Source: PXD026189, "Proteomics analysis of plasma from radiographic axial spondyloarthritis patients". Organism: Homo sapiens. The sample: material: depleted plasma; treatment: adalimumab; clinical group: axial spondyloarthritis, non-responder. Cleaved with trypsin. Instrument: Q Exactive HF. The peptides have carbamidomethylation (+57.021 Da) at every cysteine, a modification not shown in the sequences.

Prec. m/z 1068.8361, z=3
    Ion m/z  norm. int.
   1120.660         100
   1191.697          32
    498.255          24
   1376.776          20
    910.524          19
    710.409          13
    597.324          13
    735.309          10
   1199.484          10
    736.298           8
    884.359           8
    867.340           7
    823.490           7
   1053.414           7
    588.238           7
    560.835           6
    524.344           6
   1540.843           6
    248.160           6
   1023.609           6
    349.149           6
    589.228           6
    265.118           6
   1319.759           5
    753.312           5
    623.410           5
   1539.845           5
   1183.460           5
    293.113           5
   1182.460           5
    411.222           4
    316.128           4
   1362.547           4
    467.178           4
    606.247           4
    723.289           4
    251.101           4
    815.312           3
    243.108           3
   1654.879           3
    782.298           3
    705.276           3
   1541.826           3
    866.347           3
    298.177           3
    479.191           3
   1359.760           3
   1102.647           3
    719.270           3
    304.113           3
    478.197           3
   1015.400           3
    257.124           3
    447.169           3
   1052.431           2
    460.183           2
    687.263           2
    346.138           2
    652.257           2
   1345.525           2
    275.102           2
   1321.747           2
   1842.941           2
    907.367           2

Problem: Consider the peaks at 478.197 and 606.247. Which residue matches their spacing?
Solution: The gap equals 128.050 and corresponds to glutamine (Q), which has a residue mass of 128.059.

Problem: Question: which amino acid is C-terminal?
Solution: K (lysine).

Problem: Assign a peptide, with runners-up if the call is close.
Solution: EYANQFMWEYSTN[+0.9840]YGQAPLSLLVSYTK
Estimated probability: 0.90
Other candidates: EYANQFMWEYSTNYGQAPLSLLVSYTK with an M+1 precursor - 0.05

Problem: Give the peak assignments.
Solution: NQ internal at 243.11, y2+ at 248.16, YS internal at 251.10, GQA internal at 257.12, a2+ at 265.12, b2-H2O+ at 275.10, b2+ at 293.11, PLS internal at 298.18, STN[+0.9840] internal at 304.11, WE internal at 316.13, b3-H2O+ at 346.14, YAN internal at 349.15, y3+ at 411.22, MWE internal at 447.17, b4-H2O+ at 460.18, YSTN[+0.9840] internal at 467.18, b4+ at 478.20, WEY internal at 479.19, y4+ at 498.26, PLSLL internal at 524.34, y10++ at 560.84, b5-H2O+ at 588.24, b5-NH3+ at 589.23, y5+ at 597.32, b5+ at 606.25, PLSLLV internal at 623.41, y6+ at 710.41, b6-H2O+ at 735.31, b6-NH3+ at 736.30, b6+ at 753.31, y7+ at 823.49, b7-H2O+ at 866.35, b7-NH3+ at 867.34, b7+ at 884.36, y8+ at 910.52, y9+ at 1023.61, b8-H2O+ at 1052.43, b8-NH3+ at 1053.41, y10-H2O+ at 1102.65, y10+ at 1120.66, b9-NH3+ at 1182.46, b9-NH3+ isotope at 1183.46, y11+ at 1191.70, b9+ at 1199.48, y12+ at 1319.76, b10-NH3+ at 1345.53, y13-NH3+ at 1359.76, b10+ at 1362.55, y13+ at 1376.78, y14+ at 1539.85, y14+ isotope at 1540.84, y15+ at 1654.88, y17+ at 1842.94